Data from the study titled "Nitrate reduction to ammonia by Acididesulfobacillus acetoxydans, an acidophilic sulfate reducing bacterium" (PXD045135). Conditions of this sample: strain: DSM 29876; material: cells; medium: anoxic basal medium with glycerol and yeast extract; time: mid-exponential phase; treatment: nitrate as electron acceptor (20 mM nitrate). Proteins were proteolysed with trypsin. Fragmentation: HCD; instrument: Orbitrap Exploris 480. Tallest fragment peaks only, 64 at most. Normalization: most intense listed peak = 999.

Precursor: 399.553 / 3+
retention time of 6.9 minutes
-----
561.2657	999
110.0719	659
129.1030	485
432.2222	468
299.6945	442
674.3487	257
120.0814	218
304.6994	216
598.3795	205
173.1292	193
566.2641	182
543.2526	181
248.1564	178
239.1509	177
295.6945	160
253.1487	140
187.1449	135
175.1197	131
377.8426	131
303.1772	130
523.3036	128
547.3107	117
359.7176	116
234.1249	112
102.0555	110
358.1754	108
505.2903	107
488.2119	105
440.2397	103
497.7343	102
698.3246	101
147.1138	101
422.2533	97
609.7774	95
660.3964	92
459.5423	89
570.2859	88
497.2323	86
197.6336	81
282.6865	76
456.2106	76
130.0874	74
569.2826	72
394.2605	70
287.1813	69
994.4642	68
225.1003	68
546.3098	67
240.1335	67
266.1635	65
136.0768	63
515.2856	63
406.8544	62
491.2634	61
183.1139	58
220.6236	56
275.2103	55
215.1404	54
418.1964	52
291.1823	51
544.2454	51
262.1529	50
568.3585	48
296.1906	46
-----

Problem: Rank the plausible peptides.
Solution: HKGVTLEGREA
How sure: 99%

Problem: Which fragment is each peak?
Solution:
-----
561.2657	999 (y5)
110.0719	659 (immonium H)
129.1030	485 (unknown)
432.2222	468 (y4)
299.6945	442 (unknown)
674.3487	257 (y6)
120.0814	218 (unknown)
304.6994	216 (unknown)
598.3795	205 (unknown)
173.1292	193 (unknown)
566.2641	182 (unknown)
543.2526	181 (y5-H2O)
248.1564	178 (b2-H2O)
239.1509	177 (unknown)
295.6945	160 (unknown)
253.1487	140 (b5-H2O++)
187.1449	135 (unknown)
175.1197	131 (unknown)
377.8426	131 (unknown)
303.1772	130 (unknown)
523.3036	128 (b5)
547.3107	117 (unknown)
359.7176	116 (unknown)
234.1249	112 (unknown)
102.0555	110 (immonium E)
358.1754	108 (y3-NH3)
505.2903	107 (b5-H2O)
488.2119	105 (unknown)
440.2397	103 (unknown)
497.7343	102 (unknown)
698.3246	101 (unknown)
147.1138	101 (unknown)
422.2533	97 (b4)
609.7774	95 (unknown)
660.3964	92 (unknown)
459.5423	89 (unknown)
570.2859	88 (unknown)
497.2323	86 (unknown)
197.6336	81 (unknown)
282.6865	76 (unknown)
456.2106	76 (unknown)
130.0874	74 (unknown)
569.2826	72 (unknown)
394.2605	70 (a4)
287.1813	69 (unknown)
994.4642	68 (unknown)
225.1003	68 (unknown)
546.3098	67 (unknown)
240.1335	67 (unknown)
266.1635	65 (b2)
136.0768	63 (unknown)
515.2856	63 (unknown)
406.8544	62 (unknown)
491.2634	61 (unknown)
183.1139	58 (unknown)
220.6236	56 (unknown)
275.2103	55 (unknown)
215.1404	54 (unknown)
418.1964	52 (unknown)
291.1823	51 (unknown)
544.2454	51 (y5-NH3)
262.1529	50 (b5++)
568.3585	48 (unknown)
296.1906	46 (unknown)
-----
Likely co-fragmented peptide: LNFSHGTHEEHGAR (4+, m/z 398.69): 175.1197 y1 | 303.1772 y3 | 440.2397 y4 | 569.2826 y5 | 698.3246 y6